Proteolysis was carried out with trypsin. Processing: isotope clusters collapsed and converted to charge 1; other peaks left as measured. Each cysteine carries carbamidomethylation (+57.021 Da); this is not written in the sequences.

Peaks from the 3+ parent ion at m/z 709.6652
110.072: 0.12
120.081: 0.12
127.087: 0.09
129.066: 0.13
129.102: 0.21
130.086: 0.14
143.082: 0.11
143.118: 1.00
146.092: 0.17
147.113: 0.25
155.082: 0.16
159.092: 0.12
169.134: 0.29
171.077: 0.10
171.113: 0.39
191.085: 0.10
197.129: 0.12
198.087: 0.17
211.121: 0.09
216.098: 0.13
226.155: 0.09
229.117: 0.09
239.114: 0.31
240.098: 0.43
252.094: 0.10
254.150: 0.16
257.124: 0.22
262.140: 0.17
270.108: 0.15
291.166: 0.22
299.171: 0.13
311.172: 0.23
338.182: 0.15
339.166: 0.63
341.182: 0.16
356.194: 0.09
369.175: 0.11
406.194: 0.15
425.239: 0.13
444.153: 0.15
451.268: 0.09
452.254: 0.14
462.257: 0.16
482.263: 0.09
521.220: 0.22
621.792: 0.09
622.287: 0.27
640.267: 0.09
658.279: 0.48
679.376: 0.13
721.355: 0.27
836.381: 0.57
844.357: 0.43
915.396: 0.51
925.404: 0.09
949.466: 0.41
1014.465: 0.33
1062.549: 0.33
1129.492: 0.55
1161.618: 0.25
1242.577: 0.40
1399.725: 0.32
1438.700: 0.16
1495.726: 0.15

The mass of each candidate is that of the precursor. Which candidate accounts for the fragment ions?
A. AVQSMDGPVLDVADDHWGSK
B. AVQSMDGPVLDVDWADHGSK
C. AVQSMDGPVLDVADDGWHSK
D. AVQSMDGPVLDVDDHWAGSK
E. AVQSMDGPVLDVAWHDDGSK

Choice E, AVQSMDGPVLDVAWHDDGSK.

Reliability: 99%
Identified fragments: 147.113 (y1 +K); 291.166 (y3 +GS); 406.194 (y4 +D); 521.220 (y5 +D); 658.279 (y6 +H); 844.357 (y7 +W); 915.396 (y8 +A); 1014.465 (y9 +V); 1129.492 (y10 +D); 1242.577 (y11 +L); 621.792 (y11²⁺); 1438.700 (y13 +PV); 1495.726 (y14 +G); 171.113 (b2 +AV); 299.171 (b3 +Q); 129.102 (y1-H2O); 130.086 (y1-NH3); 640.267 (y6-H2O); 369.175 (b4-NH3); 143.118 (a2); 127.087 (int. GP-CO); 155.082 (int. GP); 169.134 (int. PV-CO); 197.129 (int. PV); 198.087 (int. QS-H2O); 216.098 (int. QS); 229.117 (int. LD); 254.150 (int. GPV); 270.108 (int. DGP); 425.239 (int. PVLD); 110.072 (H immonium); 159.092 (W immonium)